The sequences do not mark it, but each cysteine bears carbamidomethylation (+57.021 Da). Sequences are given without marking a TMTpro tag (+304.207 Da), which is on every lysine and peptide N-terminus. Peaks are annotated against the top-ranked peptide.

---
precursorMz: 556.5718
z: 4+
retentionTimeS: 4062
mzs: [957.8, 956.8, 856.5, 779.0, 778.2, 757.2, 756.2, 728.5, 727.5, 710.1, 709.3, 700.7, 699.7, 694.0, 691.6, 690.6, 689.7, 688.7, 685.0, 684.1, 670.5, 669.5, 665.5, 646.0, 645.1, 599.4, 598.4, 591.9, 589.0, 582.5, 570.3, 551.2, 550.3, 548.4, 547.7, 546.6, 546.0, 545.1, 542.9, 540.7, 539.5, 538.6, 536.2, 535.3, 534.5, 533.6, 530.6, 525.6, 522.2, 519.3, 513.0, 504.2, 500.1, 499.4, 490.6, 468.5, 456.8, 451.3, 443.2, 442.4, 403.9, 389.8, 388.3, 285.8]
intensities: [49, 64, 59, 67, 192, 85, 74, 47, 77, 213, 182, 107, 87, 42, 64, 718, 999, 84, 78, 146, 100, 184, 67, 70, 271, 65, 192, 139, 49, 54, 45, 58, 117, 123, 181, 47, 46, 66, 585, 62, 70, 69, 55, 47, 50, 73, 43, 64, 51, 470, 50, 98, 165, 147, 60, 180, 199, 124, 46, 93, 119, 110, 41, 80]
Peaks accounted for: 285.8 = b2(2+), 403.9 = b4(2+), 442.4 = b1, 451.3 = y1, 456.8 = b6(3+), 468.5 = b5(2+), 519.3 = y7(3+), 542.9 = b8(3+), 570.3 = b2, 591.9 = b9(3+), 598.4 = y2, 599.4 = y2 iso1, 645.1 = y5(2+), 669.5 = b3, 670.5 = b3 iso1, 709.3 = y6(2+) or y3-18, 727.5 = y3, 728.5 = y3 iso1, 778.2 = y7(2+), 856.5 = y4
Peptide matches:
1. HQVHEKEEFK - 0.99
Elemental formula: C82[13C]21H162N20[15N]6O27
Theoretical neutral mass: 2222.2629 Da
Mass error: -2.2 ppm
Matched intensity: 40%
Bonds covered: 9 of 9
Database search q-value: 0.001
Source protein: Neurofibromin (NF1, P21359)
Taxon: Homo sapiens
Residues the ladder does not order: none

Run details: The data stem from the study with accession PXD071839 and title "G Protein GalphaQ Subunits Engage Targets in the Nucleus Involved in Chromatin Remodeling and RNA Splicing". Source species: Homo sapiens. Conditions of this sample: strain: HEK293A; material: cells; extract: streptavidin pulldown of biotinylated proteins; multiplexed conditions: Galphaq(Q209L)-TurboID, Galphaq(wild type)-TurboID, TurboID-CaaX control. Proteins were cut into peptides with trypsin. Instrument = Orbitrap Fusion; fragmentation = CID. MS2 resolution: low (0.5 m/z tolerance).